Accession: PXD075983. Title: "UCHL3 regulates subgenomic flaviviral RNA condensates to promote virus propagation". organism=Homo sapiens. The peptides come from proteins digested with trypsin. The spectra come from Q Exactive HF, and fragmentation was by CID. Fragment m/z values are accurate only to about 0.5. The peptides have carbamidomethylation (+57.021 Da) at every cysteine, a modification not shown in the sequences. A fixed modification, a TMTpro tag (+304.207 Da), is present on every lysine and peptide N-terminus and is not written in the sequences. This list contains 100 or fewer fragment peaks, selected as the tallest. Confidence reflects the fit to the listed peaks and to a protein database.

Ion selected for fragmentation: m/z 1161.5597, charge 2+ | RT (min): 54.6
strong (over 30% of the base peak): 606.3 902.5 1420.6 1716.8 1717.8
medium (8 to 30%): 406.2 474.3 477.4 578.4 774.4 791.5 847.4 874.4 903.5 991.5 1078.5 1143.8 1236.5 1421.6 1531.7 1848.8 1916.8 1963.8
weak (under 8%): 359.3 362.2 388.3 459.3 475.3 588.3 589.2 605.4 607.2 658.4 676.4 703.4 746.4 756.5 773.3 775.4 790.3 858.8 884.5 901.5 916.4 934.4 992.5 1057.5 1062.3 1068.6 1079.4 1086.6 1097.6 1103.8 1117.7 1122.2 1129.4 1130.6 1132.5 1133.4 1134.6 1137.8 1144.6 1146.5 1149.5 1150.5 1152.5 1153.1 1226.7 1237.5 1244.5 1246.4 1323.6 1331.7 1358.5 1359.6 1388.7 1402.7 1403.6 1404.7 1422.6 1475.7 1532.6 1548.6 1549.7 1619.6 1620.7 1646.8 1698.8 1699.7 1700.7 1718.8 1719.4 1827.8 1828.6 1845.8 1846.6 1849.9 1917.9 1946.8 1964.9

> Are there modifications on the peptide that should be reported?
No, nothing to report.

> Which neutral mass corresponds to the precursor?
The neutral mass is 2321.105 Da, from (m/z − 1.00728) × 2.

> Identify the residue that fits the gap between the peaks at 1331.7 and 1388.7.
The distance between the peaks is 57.0, which fits the residue mass of glycine (G), 57.0.

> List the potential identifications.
{"TAEPAQPSSASGSGNSDDAIR": "99%"}

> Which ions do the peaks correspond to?
359.3	y3
474.3	y4
790.3	y7
847.4	y8
934.4	y9
991.5	y10
1078.5	y11
1149.5	y12
1236.5	y13
1323.6	y14
1420.6	y15
1548.6	y16
1619.6	y17
1716.8	y18
1845.8	y19
1916.8	y20
406.2	b1
477.4	b2
606.3	b3
703.4	b4
774.4	b5
902.5	b6
1086.6	b8
1244.5	b10
1331.7	b11
1388.7	b12
1475.7	b13
1646.8	b15
1848.8	b17
1963.8	b18
773.3	y7-NH3
1402.7	y15-H2O
1531.7	y16-NH3
1698.8	y18-H2O
1699.7	y18-NH3
1827.8	y19-H2O
459.3	b2-H2O
588.3	b3-H2O
884.5	b6-H2O
1068.6	b8-H2O
1226.7	b10-H2O
578.4	a3
874.4	a6
1152.5	prec-H2O^2
475.3	y4 13C
607.2	b3 13C
775.4	b5 13C
903.5	b6 13C
992.5	y10 13C
1079.4	y11 13C
1150.5	y12 13C
1237.5	y13 13C
1421.6	y15 13C
1549.7	y16 13C
1620.7	y17 13C
1700.7	y18-NH3 13C
1717.8	y18 13C
1828.6	y19-H2O 13C
1846.6	y19 13C
1849.9	b17 13C
1917.9	y20 13C
1964.9	b18 13C

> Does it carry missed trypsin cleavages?
Zero missed sites.